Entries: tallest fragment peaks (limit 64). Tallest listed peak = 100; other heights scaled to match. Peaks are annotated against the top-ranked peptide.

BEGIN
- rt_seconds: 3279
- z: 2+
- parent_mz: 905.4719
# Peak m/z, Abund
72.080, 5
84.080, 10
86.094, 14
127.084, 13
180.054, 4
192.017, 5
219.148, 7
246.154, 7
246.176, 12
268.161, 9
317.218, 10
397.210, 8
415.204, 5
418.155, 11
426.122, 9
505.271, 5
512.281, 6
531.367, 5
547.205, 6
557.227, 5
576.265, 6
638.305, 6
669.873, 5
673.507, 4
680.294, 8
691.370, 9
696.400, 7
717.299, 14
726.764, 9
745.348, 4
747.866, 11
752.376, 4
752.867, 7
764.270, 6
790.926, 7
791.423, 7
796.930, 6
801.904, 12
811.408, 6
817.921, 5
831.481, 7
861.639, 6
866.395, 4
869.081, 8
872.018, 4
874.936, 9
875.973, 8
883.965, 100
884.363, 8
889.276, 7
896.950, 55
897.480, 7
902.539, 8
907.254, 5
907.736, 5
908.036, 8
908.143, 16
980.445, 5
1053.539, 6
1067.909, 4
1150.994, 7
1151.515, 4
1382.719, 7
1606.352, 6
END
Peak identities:
246.176: y2+ +VK
317.218: y3+ +A
831.481: y7+
902.539: y8+ +A
691.370: y12++
680.294: b6+
896.950: prec-NH3++
72.080: V immonium
84.080: K-NH3 immonium
86.094: L/I immonium
Interpretation: ADLENHEVAK(+43.01)ELTAVK (prob. 35%)
Precursor neutral mass: 1808.929 Da

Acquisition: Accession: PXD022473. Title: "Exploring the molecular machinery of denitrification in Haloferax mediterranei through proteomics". Source organism: Haloferax mediterranei ATCC 33500. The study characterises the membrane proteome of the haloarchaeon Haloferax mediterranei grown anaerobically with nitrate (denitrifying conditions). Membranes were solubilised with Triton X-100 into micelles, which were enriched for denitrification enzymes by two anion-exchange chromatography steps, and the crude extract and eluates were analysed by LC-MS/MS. Sample details: strain: R-4 (ATCC 33500); material: membrane fraction (detergent micelles); genotype: wild type; treatment: anaerobic with 50 mM nitrate (denitrifying); time: 6 days anaerobic incubation; medium: 20% salt water with 0.5% yeast extract; extract: Triton X-100 solubilised membrane proteins; method: reversed-phase peptide LC, positive ESI QTOF, Auto MS/MS. Protease used: trypsin. These are CID spectra.